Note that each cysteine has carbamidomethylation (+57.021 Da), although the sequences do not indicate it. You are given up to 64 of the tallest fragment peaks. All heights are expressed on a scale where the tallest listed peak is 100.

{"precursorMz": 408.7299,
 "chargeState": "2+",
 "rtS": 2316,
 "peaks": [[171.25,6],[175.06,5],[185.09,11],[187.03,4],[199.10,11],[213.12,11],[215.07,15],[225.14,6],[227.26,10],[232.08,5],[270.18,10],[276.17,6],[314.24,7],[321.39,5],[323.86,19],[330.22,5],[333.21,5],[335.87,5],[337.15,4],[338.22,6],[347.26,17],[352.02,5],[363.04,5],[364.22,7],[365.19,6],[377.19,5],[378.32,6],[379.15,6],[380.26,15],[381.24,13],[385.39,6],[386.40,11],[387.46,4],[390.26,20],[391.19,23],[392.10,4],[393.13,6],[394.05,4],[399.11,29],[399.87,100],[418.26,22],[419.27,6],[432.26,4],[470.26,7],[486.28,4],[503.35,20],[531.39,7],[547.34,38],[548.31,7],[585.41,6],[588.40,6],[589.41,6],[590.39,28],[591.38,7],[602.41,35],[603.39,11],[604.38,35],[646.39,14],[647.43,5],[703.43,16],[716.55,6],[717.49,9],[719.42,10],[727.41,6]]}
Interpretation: LGVEAATR
Estimated confidence: almost certain, 99%
Molecular formula: C34H61N11O12 | Monoisotopic mass: 815.4501 Da | Matched intensity: 37% | Taxon: Myxococcus xanthus | Measured neutral mass: 815.445 Da | Order not fixed by the main ion series: none
Peaks accounted for:
175.06	y1
276.17	y2
347.26	y3
418.26	y4
547.34	y5
646.39	y6
323.86	y6 2+
703.43	y7
171.25	b2
270.18	b3
470.26	b5
330.22	y3-NH3
399.87	p-H2O 2+
419.27	y4 isotope
548.31	y5 isotope
647.43	y6 isotope

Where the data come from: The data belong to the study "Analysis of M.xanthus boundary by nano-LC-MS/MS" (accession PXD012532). This one is from Myxococcus xanthus DK 1622. The sample: strain: DK1622; material: colony cells from interaction zone; medium: CTT agar (1.5%); pairing: wild type with wild type (non-boundary); genotype: wild type. Protease: trypsin. How were the spectra acquired? On LTQ Orbitrap Velos, using CID. Expect fragment mass errors of up to 0.5 m/z.